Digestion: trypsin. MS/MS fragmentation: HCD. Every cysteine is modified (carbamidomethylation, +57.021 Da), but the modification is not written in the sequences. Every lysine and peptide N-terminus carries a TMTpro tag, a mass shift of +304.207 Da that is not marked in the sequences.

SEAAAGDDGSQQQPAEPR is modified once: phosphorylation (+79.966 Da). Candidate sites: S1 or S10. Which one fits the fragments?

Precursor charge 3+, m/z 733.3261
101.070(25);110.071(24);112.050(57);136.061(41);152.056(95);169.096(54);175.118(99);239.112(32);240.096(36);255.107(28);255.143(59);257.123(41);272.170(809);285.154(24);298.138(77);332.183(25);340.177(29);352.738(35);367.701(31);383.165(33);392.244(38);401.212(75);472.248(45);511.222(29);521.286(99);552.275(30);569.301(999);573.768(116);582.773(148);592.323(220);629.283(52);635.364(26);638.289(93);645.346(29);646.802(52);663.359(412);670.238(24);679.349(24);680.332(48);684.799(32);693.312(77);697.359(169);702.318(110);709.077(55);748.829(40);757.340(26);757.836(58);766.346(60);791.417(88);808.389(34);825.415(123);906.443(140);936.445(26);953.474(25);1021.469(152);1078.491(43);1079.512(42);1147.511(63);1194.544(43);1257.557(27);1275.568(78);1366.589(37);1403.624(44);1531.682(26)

S10 carries the modification: SEAAAGDDGS(ph)QQQPAEPR. b3 at 592.323, b4 at 663.359 and b8 at 1021.469 can be matched with the modification on S10, but not with it on S1.

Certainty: confident
Labelled peaks: y1 = 175.118 | y2 = 272.170 | y3 = 401.212 | y4 = 472.248 | y5 = 569.301 | y5(2+) = 285.154 | y6 = 697.359 | y7 = 825.415 | y8 = 953.474 | b1 = 392.244 | b2 = 521.286 | b3 = 592.323 | b4 = 663.359 | b6 = 791.417 | b7 = 906.443 | b8 = 1021.469 | b9 = 1078.491 | y2-NH3 = 255.143 | y5-NH3 = 552.275 | y6-H2O = 679.349 | y6-NH3 = 680.332 | y6-H2O(2+) = 340.177 | y7-NH3 = 808.389 | y8-NH3 = 936.445 | y10-H3PO4 = 1079.512 | y11-H3PO4 = 1194.544 | y13-H3PO4 = 1366.589 | b4-H2O = 645.346 | b10-H3PO4 = 1147.511 | b11-H3PO4 = 1275.568 | b12-H3PO4 = 1403.624 | b13-H3PO4 = 1531.682 | a4 = 635.364 | internal PA = 169.096 | internal QQ = 257.123 | internal PAE = 298.138 | immonium Q = 101.070